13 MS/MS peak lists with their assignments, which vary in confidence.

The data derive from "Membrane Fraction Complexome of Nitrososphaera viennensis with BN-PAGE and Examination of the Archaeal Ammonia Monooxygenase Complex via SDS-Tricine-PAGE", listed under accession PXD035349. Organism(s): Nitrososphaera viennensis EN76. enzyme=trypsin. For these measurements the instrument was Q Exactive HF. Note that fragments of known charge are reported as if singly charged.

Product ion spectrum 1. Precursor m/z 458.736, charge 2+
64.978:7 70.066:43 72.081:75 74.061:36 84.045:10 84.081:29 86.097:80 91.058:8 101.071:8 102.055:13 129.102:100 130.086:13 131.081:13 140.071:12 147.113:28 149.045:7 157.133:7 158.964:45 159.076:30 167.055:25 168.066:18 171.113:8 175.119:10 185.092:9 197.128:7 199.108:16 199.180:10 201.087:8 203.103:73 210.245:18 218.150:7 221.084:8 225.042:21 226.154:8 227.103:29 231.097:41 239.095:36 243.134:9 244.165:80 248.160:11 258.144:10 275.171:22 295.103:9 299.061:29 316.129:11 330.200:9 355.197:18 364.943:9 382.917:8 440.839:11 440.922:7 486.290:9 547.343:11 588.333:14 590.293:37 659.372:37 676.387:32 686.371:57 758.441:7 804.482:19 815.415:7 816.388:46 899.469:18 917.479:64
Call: TEAELEPK
Estimated confidence: almost certain
Modifications: none | Elemental formula: C39H65N9O16 | Calculated mass: 915.4549 Da | Residues the ladder does not order: A3-E4, L5-E6
Fragment ions: {"129.102": "y1-H2O", "244.165": "y2", "86.097": "immonium L/I", "203.103": "a2", "686.371": "y6", "70.066": "immonium P", "231.097": "b2", "74.061": "a1", "84.081": "immonium K-NH3", "147.113": "y1", "355.197": "y3-H2O", "130.086": "y1-NH3", "102.055": "immonium E", "84.045": "immonium E-H2O", "486.290": "y4", "226.154": "y2-H2O", "815.415": "y7"}

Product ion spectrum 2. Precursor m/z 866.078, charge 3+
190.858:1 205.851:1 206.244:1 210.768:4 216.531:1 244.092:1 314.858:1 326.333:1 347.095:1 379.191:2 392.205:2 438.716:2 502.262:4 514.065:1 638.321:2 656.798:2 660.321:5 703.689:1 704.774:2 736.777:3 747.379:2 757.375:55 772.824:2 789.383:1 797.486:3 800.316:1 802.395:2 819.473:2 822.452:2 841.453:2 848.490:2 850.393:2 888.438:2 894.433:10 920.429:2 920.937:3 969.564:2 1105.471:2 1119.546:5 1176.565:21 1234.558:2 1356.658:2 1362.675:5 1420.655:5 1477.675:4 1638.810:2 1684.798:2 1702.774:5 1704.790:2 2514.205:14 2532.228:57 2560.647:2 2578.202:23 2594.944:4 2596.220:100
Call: ETEEDRLM(+15.99)TLSVGPQHPGSGHFR
Estimated confidence: highly likely
Modifications: oxidation on M8 | Elemental formula: C109H170N34O38S | Calculated mass: 2595.2136 Da | Residues the ladder does not order: E1-T2, E3-L10, P14-Q15, G18-R23
Fragment ions: {"2596.220": "precursor", "757.375": "y7", "1176.565": "y11", "894.433": "y8", "1119.546": "y10", "1362.675": "y13", "660.321": "y6", "1420.655": "b12", "1477.675": "b13", "920.937": "b16^2 13C", "638.321": "y12^2", "1234.558": "b10", "920.429": "b16^2", "1684.798": "b15-H2O", "438.716": "y8-H2O^2", "379.191": "y7^2", "1356.658": "b12-CH4SO", "789.383": "y21^3"}

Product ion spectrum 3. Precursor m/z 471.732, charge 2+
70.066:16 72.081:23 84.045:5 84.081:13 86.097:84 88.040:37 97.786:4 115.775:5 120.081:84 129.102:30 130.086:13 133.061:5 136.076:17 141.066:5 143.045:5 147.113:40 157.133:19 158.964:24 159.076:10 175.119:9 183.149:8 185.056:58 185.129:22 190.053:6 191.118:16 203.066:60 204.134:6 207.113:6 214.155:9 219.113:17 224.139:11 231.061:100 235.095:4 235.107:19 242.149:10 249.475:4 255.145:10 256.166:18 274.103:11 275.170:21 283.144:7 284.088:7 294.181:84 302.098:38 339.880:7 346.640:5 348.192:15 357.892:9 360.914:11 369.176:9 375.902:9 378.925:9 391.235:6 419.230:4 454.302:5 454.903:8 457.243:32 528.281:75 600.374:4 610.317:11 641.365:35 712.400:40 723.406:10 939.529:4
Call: DDAIAYFK
Estimated confidence: almost certain
Modifications: none | Elemental formula: C44H63N9O14 | Calculated mass: 941.4494 Da | Residues the ladder does not order: none
Fragment ions: {"231.061": "b2", "86.097": "immonium L/I", "120.081": "immonium F", "294.181": "y2", "528.281": "y4", "203.066": "a2", "712.400": "y6", "147.113": "y1", "302.098": "b3", "88.040": "a1", "641.365": "y5", "457.243": "y3", "129.102": "y1-H2O", "185.129": "internal AI", "235.107": "internal AY", "157.133": "internal AI-CO", "256.166": "internal AIA", "136.076": "immonium Y", "348.192": "y6-NH3^2", "130.086": "y1-NH3", "84.081": "immonium K-NH3", "274.103": "a3", "284.088": "b3-H2O", "207.113": "internal AY-CO", "419.230": "internal AIAY"}

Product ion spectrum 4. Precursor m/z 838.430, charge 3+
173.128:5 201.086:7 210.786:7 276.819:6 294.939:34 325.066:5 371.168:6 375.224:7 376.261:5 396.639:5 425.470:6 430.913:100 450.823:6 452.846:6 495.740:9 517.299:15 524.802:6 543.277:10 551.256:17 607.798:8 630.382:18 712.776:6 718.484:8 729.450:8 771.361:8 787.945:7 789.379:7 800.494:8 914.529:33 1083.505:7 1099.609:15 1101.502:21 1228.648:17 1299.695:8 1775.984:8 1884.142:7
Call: IGDEKLSDDQLAENANAVIAAVEK
Estimated confidence: highly likely
Modifications: none | Elemental formula: C106H177N29O41 | Calculated mass: 2512.2657 Da | Residues the ladder does not order: I1-K5, L6-Q10, N14-A15, V22-K24
Fragment ions: {"914.529": "y9", "1101.502": "b10", "630.382": "y6", "1228.648": "y12", "551.256": "b10^2", "1099.609": "y11", "517.299": "y5", "543.277": "b5", "800.494": "y8", "607.798": "b11^2", "729.450": "y7", "1299.695": "y13", "375.224": "y3", "1083.505": "b10-H2O", "201.086": "internal AE", "371.168": "internal NANA"}

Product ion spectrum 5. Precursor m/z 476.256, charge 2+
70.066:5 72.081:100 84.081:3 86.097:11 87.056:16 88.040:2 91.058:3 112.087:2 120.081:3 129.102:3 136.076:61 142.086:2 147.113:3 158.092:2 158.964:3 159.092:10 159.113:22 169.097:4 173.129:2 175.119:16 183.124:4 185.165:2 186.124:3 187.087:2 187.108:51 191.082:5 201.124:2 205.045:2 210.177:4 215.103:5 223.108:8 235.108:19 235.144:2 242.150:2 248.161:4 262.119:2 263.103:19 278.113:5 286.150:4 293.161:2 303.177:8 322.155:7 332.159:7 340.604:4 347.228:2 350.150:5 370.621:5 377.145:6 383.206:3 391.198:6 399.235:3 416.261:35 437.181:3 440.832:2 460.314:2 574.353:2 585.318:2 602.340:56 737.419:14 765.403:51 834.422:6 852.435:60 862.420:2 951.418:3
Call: VSYWLQR
Estimated confidence: almost certain
Modifications: none | Elemental formula: C45H66N12O11 | Calculated mass: 950.4974 Da | Residues the ladder does not order: none
Fragment ions: {"72.081": "immonium V", "136.076": "immonium Y", "852.435": "y6", "602.340": "y4", "187.108": "b2", "765.403": "y5", "416.261": "y3", "159.113": "a2", "175.119": "y1", "86.097": "immonium L/I", "159.092": "immonium W", "303.177": "y2", "322.155": "internal YW-CO", "332.159": "b3-H2O", "834.422": "y6-H2O", "350.150": "internal YW", "286.150": "y2-NH3", "169.097": "b2-H2O", "437.181": "internal SYW", "399.235": "y3-NH3", "383.206": "y5^2", "293.161": "y4-NH3^2", "112.087": "immonium R-NH3", "585.318": "y4-NH3", "158.092": "y1-NH3", "242.150": "internal LQ"}

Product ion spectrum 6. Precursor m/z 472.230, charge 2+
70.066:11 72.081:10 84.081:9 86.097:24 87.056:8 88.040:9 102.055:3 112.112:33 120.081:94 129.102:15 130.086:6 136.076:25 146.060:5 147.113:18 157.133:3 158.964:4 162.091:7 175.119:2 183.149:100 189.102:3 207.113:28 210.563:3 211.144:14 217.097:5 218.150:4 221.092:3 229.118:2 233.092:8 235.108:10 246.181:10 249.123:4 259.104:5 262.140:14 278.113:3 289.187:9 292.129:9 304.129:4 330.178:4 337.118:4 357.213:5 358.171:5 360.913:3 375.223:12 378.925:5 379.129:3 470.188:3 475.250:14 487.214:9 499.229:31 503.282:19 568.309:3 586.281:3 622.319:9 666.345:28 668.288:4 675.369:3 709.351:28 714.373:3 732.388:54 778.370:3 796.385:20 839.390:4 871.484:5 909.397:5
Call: FSSFGEAAK
Estimated confidence: almost certain
Modifications: none | Elemental formula: C43H62N10O14 | Calculated mass: 942.4447 Da | Residues the ladder does not order: G5-E6
Fragment ions: {"120.081": "immonium F", "709.351": "y7", "207.113": "a2", "796.385": "y8", "147.113": "y1", "129.102": "y1-H2O", "475.250": "y5", "235.108": "b2", "84.081": "immonium K-NH3", "289.187": "y3", "292.129": "internal SFG", "622.319": "y6", "130.086": "y1-NH3", "217.097": "b2-H2O", "218.150": "y2", "304.129": "b3-H2O", "102.055": "immonium E", "778.370": "y8-H2O"}

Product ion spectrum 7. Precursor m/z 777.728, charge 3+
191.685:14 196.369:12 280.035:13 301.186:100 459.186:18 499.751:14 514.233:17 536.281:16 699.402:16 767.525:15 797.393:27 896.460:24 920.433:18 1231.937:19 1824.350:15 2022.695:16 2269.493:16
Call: DVIHAFNVPDYTLM(+15.99)LDAVPGK
Estimated confidence: highly likely
Modifications: oxidation on M14 | Elemental formula: C106H163N25O32S | Calculated mass: 2330.1617 Da | Residues the ladder does not order: D1-A5, F6-N7, P9-M14, L15-V18, P19-K21
Fragment ions: {"301.186": "y3", "797.393": "b7", "896.460": "b8", "536.281": "b5", "699.402": "y7"}

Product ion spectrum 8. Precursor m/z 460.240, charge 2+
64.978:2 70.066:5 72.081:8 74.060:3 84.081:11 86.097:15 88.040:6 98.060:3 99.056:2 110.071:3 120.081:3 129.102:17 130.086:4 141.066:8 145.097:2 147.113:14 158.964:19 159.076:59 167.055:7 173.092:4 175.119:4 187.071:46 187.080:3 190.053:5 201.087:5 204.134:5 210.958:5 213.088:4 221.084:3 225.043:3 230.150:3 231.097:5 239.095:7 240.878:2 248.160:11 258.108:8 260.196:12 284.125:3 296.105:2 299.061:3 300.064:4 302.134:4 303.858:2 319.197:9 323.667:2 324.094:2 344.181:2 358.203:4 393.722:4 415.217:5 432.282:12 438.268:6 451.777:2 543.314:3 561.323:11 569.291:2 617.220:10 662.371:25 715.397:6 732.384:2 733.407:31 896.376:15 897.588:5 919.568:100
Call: DAATEIATK
Estimated confidence: almost certain
Modifications: none | Elemental formula: C38H66N10O16 | Calculated mass: 918.4658 Da | Residues the ladder does not order: D1-A2
Fragment ions: {"159.076": "a2", "187.071": "b2", "733.407": "y7", "662.371": "y6", "129.102": "y1-H2O", "86.097": "immonium L/I", "147.113": "y1", "432.282": "y4", "84.081": "immonium K-NH3", "561.323": "y5", "248.160": "y2", "319.197": "y3", "258.108": "b3", "88.040": "a1", "715.397": "y7-H2O", "231.097": "internal TE", "415.217": "internal ATEI", "173.092": "internal AT", "358.203": "y7-H2O^2", "213.088": "internal TE-H2O", "393.722": "y8-H2O^2", "130.086": "y1-NH3", "302.134": "internal ATE", "284.125": "internal ATE-H2O", "74.060": "immonium T", "230.150": "y2-H2O", "543.314": "y5-H2O", "145.097": "internal AT-CO", "344.181": "internal TEI"}

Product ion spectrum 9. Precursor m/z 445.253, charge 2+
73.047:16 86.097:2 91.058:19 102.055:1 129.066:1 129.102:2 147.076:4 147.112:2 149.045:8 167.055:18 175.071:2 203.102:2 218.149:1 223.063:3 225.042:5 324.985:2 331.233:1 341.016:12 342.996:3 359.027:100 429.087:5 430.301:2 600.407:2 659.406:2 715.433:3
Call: SSDGIVLAK
Estimated confidence: highly likely
Modifications: none | Elemental formula: C38H68N10O14 | Calculated mass: 888.4916 Da | Residues the ladder does not order: G4-I5
Fragment ions: {"147.076": "a2", "715.433": "y7", "175.071": "b2", "86.097": "immonium L/I", "600.407": "y6", "147.112": "y1", "430.301": "y4", "129.102": "y1-H2O", "331.233": "y3", "218.149": "y2"}

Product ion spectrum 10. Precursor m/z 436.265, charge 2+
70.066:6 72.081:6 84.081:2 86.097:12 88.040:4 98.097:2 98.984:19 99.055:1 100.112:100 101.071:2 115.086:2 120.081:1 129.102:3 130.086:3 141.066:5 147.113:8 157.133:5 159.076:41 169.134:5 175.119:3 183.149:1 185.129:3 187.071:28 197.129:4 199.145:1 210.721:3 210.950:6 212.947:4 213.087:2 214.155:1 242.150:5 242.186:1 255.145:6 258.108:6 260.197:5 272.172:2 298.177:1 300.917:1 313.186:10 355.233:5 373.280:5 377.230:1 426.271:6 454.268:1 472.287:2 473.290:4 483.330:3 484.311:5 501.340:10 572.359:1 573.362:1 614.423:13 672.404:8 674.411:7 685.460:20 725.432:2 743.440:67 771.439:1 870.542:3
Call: DAAIQILK
Estimated confidence: almost certain
Modifications: none | Elemental formula: C39H70N10O12 | Calculated mass: 870.5175 Da | Residues the ladder does not order: D1-A2
Fragment ions: {"159.076": "a2", "187.071": "b2", "685.460": "y6", "614.423": "y5", "86.097": "immonium L/I", "313.186": "internal AIQ", "501.340": "y4", "147.113": "y1", "258.108": "b3", "426.271": "internal AIQI", "260.197": "y2", "373.280": "y3", "355.233": "internal IQI", "484.311": "y4-NH3", "88.040": "a1", "129.102": "y1-H2O", "130.086": "y1-NH3", "483.330": "y4-H2O", "101.071": "immonium Q", "84.081": "immonium K-NH3", "242.186": "y2-H2O"}

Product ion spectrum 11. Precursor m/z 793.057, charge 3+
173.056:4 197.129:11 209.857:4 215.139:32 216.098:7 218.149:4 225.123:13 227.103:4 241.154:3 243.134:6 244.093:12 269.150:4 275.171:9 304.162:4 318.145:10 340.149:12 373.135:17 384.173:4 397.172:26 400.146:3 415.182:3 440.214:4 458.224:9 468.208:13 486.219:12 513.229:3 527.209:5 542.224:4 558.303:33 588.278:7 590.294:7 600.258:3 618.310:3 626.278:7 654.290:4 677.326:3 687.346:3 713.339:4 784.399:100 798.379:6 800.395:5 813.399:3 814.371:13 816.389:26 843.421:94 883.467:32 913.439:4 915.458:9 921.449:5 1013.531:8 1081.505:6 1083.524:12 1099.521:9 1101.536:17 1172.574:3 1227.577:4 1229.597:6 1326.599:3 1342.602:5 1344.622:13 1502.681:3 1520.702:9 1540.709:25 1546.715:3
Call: NTDSLSLVSTAQM(+15.99)GIPQDADVAK
Estimated confidence: about even
Fragment ions: {"843.421": "y8", "915.458": "y18-NH3^2", "1013.531": "y10", "216.098": "b2", "218.149": "y2", "713.339": "b7-H2O", "513.229": "b5-H2O", "813.399": "b8-NH3", "400.146": "b4-H2O", "618.310": "y6", "600.258": "b6-H2O"}

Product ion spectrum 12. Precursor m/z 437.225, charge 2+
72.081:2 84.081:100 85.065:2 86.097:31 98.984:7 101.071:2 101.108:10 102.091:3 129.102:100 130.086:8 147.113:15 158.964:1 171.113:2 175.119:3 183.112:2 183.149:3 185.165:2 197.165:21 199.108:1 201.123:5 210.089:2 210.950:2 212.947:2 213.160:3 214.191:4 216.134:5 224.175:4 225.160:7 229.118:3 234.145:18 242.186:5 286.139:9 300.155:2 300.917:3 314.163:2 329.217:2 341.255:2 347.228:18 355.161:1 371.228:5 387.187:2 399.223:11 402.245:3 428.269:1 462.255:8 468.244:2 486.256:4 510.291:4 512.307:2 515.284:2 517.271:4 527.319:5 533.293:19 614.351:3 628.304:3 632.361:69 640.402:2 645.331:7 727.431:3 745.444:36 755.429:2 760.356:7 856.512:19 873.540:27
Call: LDQDLNR
Estimated confidence: highly likely
Modifications: none | Elemental formula: C35H60N12O14 | Calculated mass: 872.4352 Da | Residues the ladder does not order: L5-N6
Fragment ions: {"86.097": "immonium L/I", "760.356": "y6", "645.331": "y5", "201.123": "a2", "517.271": "y4", "402.245": "y3", "229.118": "b2", "628.304": "y5-NH3", "175.119": "y1", "314.163": "y5-H2O^2", "101.071": "immonium Q"}

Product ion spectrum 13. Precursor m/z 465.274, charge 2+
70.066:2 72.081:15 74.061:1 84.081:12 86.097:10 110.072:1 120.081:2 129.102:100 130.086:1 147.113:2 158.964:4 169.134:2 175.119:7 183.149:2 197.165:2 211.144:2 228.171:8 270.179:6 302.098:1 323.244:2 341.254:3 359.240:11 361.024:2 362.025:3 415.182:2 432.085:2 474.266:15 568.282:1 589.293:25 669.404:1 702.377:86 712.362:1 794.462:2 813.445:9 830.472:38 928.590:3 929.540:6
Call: VKLDDALR
Estimated confidence: almost certain
Modifications: none | Elemental formula: C40H72N12O13 | Calculated mass: 928.5342 Da | Residues the ladder does not order: A6-L7
Fragment ions: {"702.377": "y6", "830.472": "y7", "589.293": "y5", "72.081": "immonium V", "474.266": "y4", "84.081": "immonium K-NH3", "359.240": "y3", "86.097": "immonium L/I", "813.445": "y7-NH3", "228.171": "b2", "175.119": "y1", "929.540": "precursor", "341.254": "b3", "415.182": "internal LDDA", "211.144": "b2-NH3", "323.244": "b3-H2O", "302.098": "internal DDA"}